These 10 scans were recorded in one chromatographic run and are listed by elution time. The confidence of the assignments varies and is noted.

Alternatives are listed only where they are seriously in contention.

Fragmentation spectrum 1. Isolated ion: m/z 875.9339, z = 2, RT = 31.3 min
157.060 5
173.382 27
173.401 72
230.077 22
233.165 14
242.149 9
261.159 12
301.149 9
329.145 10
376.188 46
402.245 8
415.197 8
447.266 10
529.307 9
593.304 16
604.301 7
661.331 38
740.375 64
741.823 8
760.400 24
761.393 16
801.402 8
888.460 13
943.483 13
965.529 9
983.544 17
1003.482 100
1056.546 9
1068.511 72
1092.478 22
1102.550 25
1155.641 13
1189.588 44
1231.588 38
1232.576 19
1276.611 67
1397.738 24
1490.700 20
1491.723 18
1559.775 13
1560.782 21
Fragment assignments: 233.165 -> a2, 261.159 -> b2, 376.188 -> b3, 402.245 -> y3, 604.301 -> y5, 661.331 -> y6, 760.400 -> y7, 888.460 -> y8, 1003.482 -> y9, 1102.550 -> y10, 1189.588 -> y11, 1276.611 -> y12, 1490.700 -> y14
Peptide: IFDVSSVN(deam)QVGSDQVR
Match confidence: strong
Also possible: none
Modified residues: deamidation on N8; Molecular formula: C74H119N21O28; Theoretical neutral mass: 1749.8533 Da; Matched intensity: 42%; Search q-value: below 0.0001; Protein's organism: Ferrimicrobium acidiphilum; Order not fixed by the main ion series: I1-F2, S12-D13, Q14-R16

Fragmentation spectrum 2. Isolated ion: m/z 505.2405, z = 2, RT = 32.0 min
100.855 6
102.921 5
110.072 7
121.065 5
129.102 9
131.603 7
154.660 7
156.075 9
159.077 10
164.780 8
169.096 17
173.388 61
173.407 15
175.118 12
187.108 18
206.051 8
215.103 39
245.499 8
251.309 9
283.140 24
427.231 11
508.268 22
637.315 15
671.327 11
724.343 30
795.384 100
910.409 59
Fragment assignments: 159.077 -> int. AS, 175.118 -> y1, 187.108 -> a2, 215.103 -> b2, 508.268 -> y3, 637.315 -> y4, 724.343 -> y5, 795.384 -> y6, 910.409 -> y7
Peptide: VDASEFWR
Match confidence: very strong
Also possible: none
Modified residues: none; Molecular formula: C46H64N12O14; Theoretical neutral mass: 1008.4665 Da; Matched intensity: 57%; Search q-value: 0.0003; Protein's organism: Ferrimicrobium acidiphilum; Order not fixed by the main ion series: F6-W7

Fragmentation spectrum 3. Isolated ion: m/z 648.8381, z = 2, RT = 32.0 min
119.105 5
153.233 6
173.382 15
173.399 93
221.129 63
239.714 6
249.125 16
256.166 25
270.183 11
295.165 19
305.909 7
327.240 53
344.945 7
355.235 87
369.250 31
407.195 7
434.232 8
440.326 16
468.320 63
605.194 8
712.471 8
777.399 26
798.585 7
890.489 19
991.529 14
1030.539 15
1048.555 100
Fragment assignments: 221.129 -> a2, 249.125 -> b2, 407.195 -> b4, 434.232 -> y4, 777.399 -> y7, 890.489 -> y8, 991.529 -> y9, 1030.539 -> y10-H2O, 1048.555 -> y10
Peptide: TFGTLETLTN(deam)AK
Match confidence: moderate
Also possible: none

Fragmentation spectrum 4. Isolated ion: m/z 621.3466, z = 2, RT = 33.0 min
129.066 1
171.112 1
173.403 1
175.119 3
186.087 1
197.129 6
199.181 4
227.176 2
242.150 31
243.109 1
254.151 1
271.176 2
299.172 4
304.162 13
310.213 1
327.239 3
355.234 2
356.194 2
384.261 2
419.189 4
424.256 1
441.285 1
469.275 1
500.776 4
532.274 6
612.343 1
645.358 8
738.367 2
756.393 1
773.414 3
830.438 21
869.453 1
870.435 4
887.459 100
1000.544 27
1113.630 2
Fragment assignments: 129.066 -> b2, 171.112 -> int. LG, 175.119 -> y1, 186.087 -> int. GQ, 199.181 -> int. LL-CO, 227.176 -> int. LL, 242.150 -> b3, 243.109 -> int. GGQ, 299.172 -> int. GQL, 304.162 -> y2, 327.239 -> a4, 355.234 -> b4, 356.194 -> int. LGGQ, 419.189 -> y3, 441.285 -> a6, 469.275 -> b6, 500.776 -> y9++, 532.274 -> y4, 612.343 -> precursor-H2O++, 645.358 -> y5, 756.393 -> y6-NH3, 773.414 -> y6, 830.438 -> y7, 869.453 -> y8-H2O, 870.435 -> y8-NH3, 887.459 -> y8, 1000.544 -> y9, 1113.630 -> y10
Peptide: GALLGGQLLDQ(deam)R
Match confidence: very strong
Also possible: none
Modified residues: deamidation on Q11; Molecular formula: C53H92N16O18; Theoretical neutral mass: 1240.6776 Da; Matched intensity: 94%; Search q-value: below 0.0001; Protein's organism: Ferrimicrobium acidiphilum; Order not fixed by the main ion series: G1-A2

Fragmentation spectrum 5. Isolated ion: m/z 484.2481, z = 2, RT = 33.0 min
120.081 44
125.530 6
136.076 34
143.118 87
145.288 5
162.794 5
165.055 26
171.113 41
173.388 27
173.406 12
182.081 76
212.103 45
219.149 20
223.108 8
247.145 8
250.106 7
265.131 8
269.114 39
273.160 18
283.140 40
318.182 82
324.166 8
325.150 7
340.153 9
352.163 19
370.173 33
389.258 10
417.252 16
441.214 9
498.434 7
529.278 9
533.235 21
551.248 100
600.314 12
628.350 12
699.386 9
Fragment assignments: 120.081 -> immonium F, 136.076 -> immonium Y, 143.118 -> a2, 171.113 -> b2, 182.081 -> y1, 212.103 -> int. PN, 219.149 -> int. VF-CO, 247.145 -> int. VF, 269.114 -> y2, 283.140 -> int. PNA, 318.182 -> b3, 340.153 -> y3, 370.173 -> int. PNAS, 389.258 -> a4, 417.252 -> b4, 533.235 -> y5-H2O, 551.248 -> y5, 628.350 -> b6, 699.386 -> b7
Peptide: AVFVPNASY
Match confidence: very strong
Also possible: none
Modified residues: none; Molecular formula: C46H66N10O13; Theoretical neutral mass: 966.4811 Da; Matched intensity: 79%; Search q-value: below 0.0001; Protein's organism: Ferrimicrobium acidiphilum; Order not fixed by the main ion series: A1-V2, P5-N6

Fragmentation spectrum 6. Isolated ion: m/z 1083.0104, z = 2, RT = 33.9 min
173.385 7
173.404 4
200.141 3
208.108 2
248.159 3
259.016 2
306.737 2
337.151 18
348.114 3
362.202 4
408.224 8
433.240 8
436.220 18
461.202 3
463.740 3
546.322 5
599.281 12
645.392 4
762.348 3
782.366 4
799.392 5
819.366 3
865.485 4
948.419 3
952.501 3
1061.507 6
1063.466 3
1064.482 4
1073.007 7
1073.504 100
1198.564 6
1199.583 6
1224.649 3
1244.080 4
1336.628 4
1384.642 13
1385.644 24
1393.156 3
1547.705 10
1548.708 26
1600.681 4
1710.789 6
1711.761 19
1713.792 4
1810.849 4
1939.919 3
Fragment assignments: 208.108 -> b2-H2O, 248.159 -> y2, 337.151 -> b3-NH3, 362.202 -> y3, 433.240 -> y4, 436.220 -> b4-NH3, 546.322 -> y5, 599.281 -> b5-NH3, 645.392 -> y6, 762.348 -> b6-NH3, 819.366 -> b7-NH3, 865.485 -> y8, 948.419 -> b8-NH3, 952.501 -> y9, 1073.007 -> precursor-H2O++, 1073.504 -> precursor-NH3++, 1198.564 -> y11, 1384.642 -> y13, 1385.644 -> y13 isotope, 1547.705 -> y14, 1548.708 -> y14 isotope, 1600.681 -> b14-NH3, 1710.789 -> y15
Peptide: QPQVYYGEDMSGYVIANTK selected as M+2
Match confidence: very strong
Also possible: none
Modified residues: none; Molecular formula: C96H143N23O32S; Theoretical neutral mass: 2161.9990 Da; Matched intensity: 73%; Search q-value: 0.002; Protein's organism: Ferrimicrobium acidiphilum; Order not fixed by the main ion series: Q1-V4, G7-E8, D9-M10, G12-Y13, T18-K19

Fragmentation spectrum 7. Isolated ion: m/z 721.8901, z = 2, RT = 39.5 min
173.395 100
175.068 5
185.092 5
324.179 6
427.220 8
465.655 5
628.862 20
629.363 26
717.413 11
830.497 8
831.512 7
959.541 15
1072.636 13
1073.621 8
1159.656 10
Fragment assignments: 427.220 -> int. PSLE, 628.862 -> y11++, 629.363 -> y11++ isotope, 717.413 -> y6, 830.497 -> y7, 959.541 -> y8, 1072.636 -> y9, 1159.656 -> y10
Peptide: DAPSLEISQ(deam)LLQK
Match confidence: weak
Also possible: DAPSLEISQLLQ(deam)K - weak
Protein's organism: Ferrimicrobium acidiphilum

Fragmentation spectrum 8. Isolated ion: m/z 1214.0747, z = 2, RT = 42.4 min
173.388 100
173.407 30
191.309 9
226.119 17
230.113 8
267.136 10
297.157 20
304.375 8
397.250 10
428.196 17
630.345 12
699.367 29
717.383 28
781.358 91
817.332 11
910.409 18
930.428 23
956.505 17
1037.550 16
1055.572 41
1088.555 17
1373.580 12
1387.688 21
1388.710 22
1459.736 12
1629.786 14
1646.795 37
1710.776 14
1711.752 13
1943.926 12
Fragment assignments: 226.119 -> int. PQ, 267.136 -> y2, 297.157 -> int. PQA, 397.250 -> b4-H2O, 428.196 -> int. PQAM, 630.345 -> b7, 699.367 -> b8-H2O, 717.383 -> b8, 781.358 -> y7, 910.409 -> y8, 956.505 -> b11, 1037.550 -> b12-H2O, 1055.572 -> b12, 1388.710 -> b15, 1646.795 -> b17, 1710.776 -> y16
Peptide: SLITSGASPAAVTTMEEPQAMSTF
Match confidence: strong
Also possible: none
Modified residues: none; Molecular formula: C103H167N25O38S2; Theoretical neutral mass: 2426.1345 Da; Matched intensity: 58%; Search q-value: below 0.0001; Protein's organism: Ferrimicrobium acidiphilum; Order not fixed by the main ion series: S1-A7, P9-A11, T13-M15, P18-S22, T23-F24

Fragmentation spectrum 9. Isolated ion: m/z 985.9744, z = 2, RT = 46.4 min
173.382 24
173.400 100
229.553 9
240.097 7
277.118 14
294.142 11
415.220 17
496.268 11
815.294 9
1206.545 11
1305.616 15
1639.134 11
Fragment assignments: 277.118 -> y2-NH3, 294.142 -> y2, 415.220 -> b4, 496.268 -> b5-H2O, 1206.545 -> b11, 1305.616 -> b12
Peptide: ATELVESDPTYVMLQQF
Match confidence: strong
Also possible: none
Modified residues: none; Molecular formula: C88H135N19O30S; Theoretical neutral mass: 1969.9343 Da; Matched intensity: 33%; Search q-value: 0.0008; Protein's organism: Ferrimicrobium acidiphilum; Order not fixed by the main ion series: A1-L4, V5-Y11, M13-Q15, Q16-F17

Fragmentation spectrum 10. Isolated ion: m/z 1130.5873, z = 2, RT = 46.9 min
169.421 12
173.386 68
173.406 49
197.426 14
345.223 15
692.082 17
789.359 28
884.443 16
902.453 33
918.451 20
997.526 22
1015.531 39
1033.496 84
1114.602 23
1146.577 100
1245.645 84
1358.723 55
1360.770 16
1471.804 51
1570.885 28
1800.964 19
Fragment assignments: 345.223 -> y3, 789.359 -> b8, 884.443 -> b9-H2O, 902.453 -> b9, 918.451 -> y9, 997.526 -> b10-H2O, 1015.531 -> b10, 1033.496 -> y10, 1114.602 -> b11, 1146.577 -> y11, 1245.645 -> y12, 1358.723 -> y13, 1471.804 -> y14, 1570.885 -> y15, 1800.964 -> y17
Peptide: SSGEVTEVLLVIDATTGQN(deam)GLR
Match confidence: moderate
Also possible: SSGEVTEVLLVIDATTGQ(deam)NGLR - very weak
Protein's organism: Ferrimicrobium acidiphilum

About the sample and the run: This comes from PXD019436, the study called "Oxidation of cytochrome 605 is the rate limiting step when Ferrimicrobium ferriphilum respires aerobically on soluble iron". organism=Ferrimicrobium acidiphilum DSM 19497. The sample: run type: fraction series; strain: DSM 19497; material: cells; fraction: basic reverse phase fraction 09. The protease used was trypsin. MS2 spectra: HCD, acquired on Orbitrap Fusion.